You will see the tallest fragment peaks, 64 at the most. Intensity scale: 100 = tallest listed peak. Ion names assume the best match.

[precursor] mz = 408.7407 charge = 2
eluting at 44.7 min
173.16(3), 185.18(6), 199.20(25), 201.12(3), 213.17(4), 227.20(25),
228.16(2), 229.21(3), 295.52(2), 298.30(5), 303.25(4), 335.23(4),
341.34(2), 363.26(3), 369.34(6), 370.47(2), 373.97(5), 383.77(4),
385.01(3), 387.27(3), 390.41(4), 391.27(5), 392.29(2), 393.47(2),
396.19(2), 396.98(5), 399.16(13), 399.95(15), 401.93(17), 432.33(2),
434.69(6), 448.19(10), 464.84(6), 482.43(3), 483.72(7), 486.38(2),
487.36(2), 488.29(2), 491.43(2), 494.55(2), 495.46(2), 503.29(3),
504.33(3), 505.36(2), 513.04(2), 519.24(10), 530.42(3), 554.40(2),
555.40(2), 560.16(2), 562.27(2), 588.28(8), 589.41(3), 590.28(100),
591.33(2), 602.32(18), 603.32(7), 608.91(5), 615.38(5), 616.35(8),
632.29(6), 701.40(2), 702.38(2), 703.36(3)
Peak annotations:
335.23	y2
448.19	y3
519.24	y4
590.28	y5
703.36	y6
227.20	b2
298.30	b3
369.34	b4
482.43	b5
199.20	a2
399.95	precursor-H2O(2+)
370.47	b4 M+1
591.33	y5 M+1
Top hit: LIAAIC(cam)R
Match probability: 99%
Runners-up: none
Elemental formula: C35H65N11O9S
Calculated mass: 815.4687 Da
Intensity explained: 50%
Bonds covered: 5 of 6

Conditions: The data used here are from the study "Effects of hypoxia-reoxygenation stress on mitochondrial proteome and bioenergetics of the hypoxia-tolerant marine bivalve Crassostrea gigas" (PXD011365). The sample is from Magallana gigas. The enzyme used for digestion was trypsin. Precursors were fragmented using CID. Low-resolution MS/MS; allow 0.5 m/z on fragment masses.